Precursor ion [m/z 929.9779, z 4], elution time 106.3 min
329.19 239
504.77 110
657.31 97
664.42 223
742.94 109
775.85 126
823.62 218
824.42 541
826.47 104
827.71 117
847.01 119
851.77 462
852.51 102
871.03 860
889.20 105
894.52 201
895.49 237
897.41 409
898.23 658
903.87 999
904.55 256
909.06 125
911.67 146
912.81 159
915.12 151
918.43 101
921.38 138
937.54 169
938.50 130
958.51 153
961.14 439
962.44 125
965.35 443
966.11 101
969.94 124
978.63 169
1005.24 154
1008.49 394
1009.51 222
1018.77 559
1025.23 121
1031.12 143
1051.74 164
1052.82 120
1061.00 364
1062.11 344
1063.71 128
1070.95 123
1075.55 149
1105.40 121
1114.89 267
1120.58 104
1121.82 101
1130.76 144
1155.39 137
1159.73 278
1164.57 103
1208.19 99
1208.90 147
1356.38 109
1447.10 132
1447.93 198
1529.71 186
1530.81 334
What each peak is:
y3: 664.42
y4: 824.42
y5: 937.54
y6: 1008.49
y6^2: 504.77
y8: 1164.57
b10^2: 918.43
b16^3: 851.77
b17^3: 871.03
b18^3: 903.87
b20^3: 965.35
b21^3: 1018.77
b23^3: 1114.89
y6 M+1: 1009.51
Possible identities:
#1 [+229.1629]-K[+229.1629]SPEC[+57.0215]DK[+229.1629]DTSIC[+57.0215]TDLDGVALC[+57.0215]QC[+57.0215]K[+229.1629] 90%
Modifications: a TMT 6/10/11-plex tag on the N-terminus, a TMT 6/10/11-plex tag on K1, carbamidomethylation on C5, a TMT 6/10/11-plex tag on K7, carbamidomethylation on C12, carbamidomethylation on C21, carbamidomethylation on C23 and a TMT 6/10/11-plex tag on K24; Formula: C143[13C]16H266N36[15N]4O52S4; Monoisotopic mass: 3715.8701 Da; Precursor error: +3.3 ppm; Matched intensity: 38%; Bond coverage: 8 of 23; From protein: Protein HEG homolog 1 (HEG1, Q9ULI3); Protein positions: 1180-1203; Species: Homo sapiens

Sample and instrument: Sample species: Homo sapiens. The digest was prepared with trypsin. Fragmentation: CID; instrument: Orbitrap Fusion. The fragment scans are low resolution (about ±0.5 m/z).